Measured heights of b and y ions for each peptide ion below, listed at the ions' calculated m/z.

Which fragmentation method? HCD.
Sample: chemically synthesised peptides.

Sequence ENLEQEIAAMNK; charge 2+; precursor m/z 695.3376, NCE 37
[244.093] 100 <b_2>,
[261.156] 75 <y_2>,
[534.270] 74 <y_5>,
[463.233] 64 <y_4>,
[392.196] 51 <y_3>,
[647.354] 36 <y_6>,
[776.397] 30 <y_7>,
[904.456] 27 <y_8>,
[1033.498] 21 <y_9>,
[147.113] 20 <y_1>,
[357.177] 20 <b_3>,
[1146.582] 7 <y_10>,
[517.253] 5 <y_9(2+)>,
[486.219] 4 <b_4>,
[743.321] 2 <b_6>

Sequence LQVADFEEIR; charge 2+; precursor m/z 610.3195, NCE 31
[242.150] 100 <b_2>,
[978.489] 84 <y_8>,
[879.421] 55 <y_7>,
[693.357] 24 <y_5>,
[808.384] 21 <y_6>,
[175.119] 20 <y_1>,
[341.218] 14 <b_3>,
[546.288] 12 <y_4>,
[288.203] 11 <y_2>,
[1106.548] 6 <y_9>,
[417.246] 4 <y_3>,
[553.777] 4 <y_9(2+)>

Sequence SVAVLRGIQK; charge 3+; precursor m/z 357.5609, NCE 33
[147.113] 100 <y_1>,
[357.213] 40 <b_4>,
[258.145] 34 <b_3>,
[714.462] 30 <y_6>,
[442.787] 22 <y_8(2+)>,
[187.108] 21 <b_2>,
[601.378] 11 <y_5>,
[407.269] 7 <y_7(2+)>,
[813.531] 7 <y_7>,
[398.756] 4 <b_8(2+)>,
[884.568] 3 <y_8>

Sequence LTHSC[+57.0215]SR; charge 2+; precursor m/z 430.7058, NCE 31
[323.640] 100 <y_5(2+)>,
[509.214] 67 <y_4>,
[646.273] 43 <y_5>,
[374.164] 41 <y_6(2+)>,
[175.119] 34 <y_1>,
[422.182] 14 <y_3>,
[215.139] 7 <b_2>,
[747.320] 6 <y_6>,
[352.198] 5 <b_3>,
[262.151] 3 <y_2>

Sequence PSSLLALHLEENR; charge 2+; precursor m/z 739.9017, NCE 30
[981.511] 100 <y_8>,
[797.390] 91 <y_6>,
[910.474] 55 <y_7>,
[1094.595] 49 <y_9>,
[385.208] 33 <b_4>,
[660.331] 29 <y_5>,
[272.124] 28 <b_3>,
[175.119] 25 <y_1>,
[1207.679] 23 <y_10>,
[547.247] 22 <y_4>,
[569.329] 20 <b_6>,
[647.859] 19 <y_11(2+)>,
[498.292] 17 <b_5>,
[819.472] 15 <b_8>,
[691.375] 14 <y_12(2+)>,
[289.162] 8 <y_2>,
[682.413] 7 <b_7>,
[418.204] 7 <y_3>,
[1294.711] 6 <y_11>,
[399.199] 6 <y_6(2+)>,
[932.556] 6 <b_9>

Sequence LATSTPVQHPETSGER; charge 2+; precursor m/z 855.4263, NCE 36
[775.358] 100 <y_7>,
[1236.597] 66 <y_11>,
[912.417] 35 <y_8>,
[618.802] 30 <y_11(2+)>,
[185.128] 20 <b_2>,
[1040.476] 17 <y_9>,
[549.263] 13 <y_5>,
[175.119] 7 <y_1>,
[286.176] 7 <b_3>

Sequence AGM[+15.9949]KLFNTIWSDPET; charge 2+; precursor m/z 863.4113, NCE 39
[346.161] 100 <y_3>,
[276.101] 21 <b_3>,
[517.280] 21 <b_5>,
[249.108] 12 <y_2>,
[404.196] 12 <b_4>,
[664.349] 10 <b_6>,
[461.188] 7 <y_4>,
[120.066] 6 <y_1>,
[879.439] 6 <b_8>,
[778.392] 4 <b_7>,
[992.523] 3 <b_9>,
[440.223] 3 <b_8(2+)>,
[129.066] 2 <b_2>

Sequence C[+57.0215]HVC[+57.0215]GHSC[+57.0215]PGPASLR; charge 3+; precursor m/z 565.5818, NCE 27
[697.399] 100 <y_7>,
[699.324] 57 <y_13(2+)>,
[298.097] 39 <b_2>,
[349.203] 34 <y_7(2+)>,
[499.673] 31 <b_8(2+)>,
[751.276] 25 <b_6>,
[419.658] 22 <b_7(2+)>,
[543.325] 22 <y_5>,
[649.790] 20 <y_12(2+)>,
[600.346] 17 <y_6>,
[944.462] 16 <y_9>,
[376.142] 16 <b_6(2+)>,
[857.430] 15 <y_8>,
[397.165] 13 <b_3>,
[175.119] 11 <y_1>,
[576.710] 5 <b_10(2+)>,
[272.166] 4 <y_5(2+)>,
[998.339] 4 <b_8>,
[429.219] 4 <y_8(2+)>